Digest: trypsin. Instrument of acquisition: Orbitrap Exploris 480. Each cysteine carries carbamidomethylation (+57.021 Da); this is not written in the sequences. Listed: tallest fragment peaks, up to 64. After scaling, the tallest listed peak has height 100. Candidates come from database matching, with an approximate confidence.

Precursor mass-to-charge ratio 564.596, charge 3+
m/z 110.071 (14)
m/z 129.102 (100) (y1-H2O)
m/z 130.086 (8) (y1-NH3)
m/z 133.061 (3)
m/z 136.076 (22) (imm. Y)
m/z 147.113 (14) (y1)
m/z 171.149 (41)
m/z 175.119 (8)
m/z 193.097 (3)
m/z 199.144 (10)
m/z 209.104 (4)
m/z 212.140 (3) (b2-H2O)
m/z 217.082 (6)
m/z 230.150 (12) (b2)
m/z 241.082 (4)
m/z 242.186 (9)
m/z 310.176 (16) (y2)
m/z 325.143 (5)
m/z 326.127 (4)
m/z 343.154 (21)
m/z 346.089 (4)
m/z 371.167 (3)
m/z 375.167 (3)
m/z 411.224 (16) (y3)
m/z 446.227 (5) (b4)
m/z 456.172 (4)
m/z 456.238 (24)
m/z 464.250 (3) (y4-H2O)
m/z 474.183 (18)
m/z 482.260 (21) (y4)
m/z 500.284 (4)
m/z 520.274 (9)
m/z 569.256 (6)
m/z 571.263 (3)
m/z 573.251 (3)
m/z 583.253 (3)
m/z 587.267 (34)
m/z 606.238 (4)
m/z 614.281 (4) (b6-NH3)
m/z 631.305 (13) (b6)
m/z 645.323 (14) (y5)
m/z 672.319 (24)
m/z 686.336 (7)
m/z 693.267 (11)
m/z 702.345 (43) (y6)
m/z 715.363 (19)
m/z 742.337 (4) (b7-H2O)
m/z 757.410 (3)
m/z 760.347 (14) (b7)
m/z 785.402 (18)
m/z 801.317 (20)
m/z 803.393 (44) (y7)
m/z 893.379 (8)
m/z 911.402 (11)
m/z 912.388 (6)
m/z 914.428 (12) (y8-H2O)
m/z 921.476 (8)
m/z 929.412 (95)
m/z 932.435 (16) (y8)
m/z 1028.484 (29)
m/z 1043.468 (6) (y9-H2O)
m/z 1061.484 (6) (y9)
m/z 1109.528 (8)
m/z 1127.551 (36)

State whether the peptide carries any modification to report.
Yes. Modification entry: deamidation on Q8.

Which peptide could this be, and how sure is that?
TKTDGQEQ[+0.9840]TGYATYK
How sure: almost certain

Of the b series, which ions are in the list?
b2, b4, b6 and b7.

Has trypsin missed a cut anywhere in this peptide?
Missed cleavage count: 1; located after K2.

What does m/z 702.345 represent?
The peak at m/z 702.345 is y6: the last 6 residues (GYATYK), charge 1+.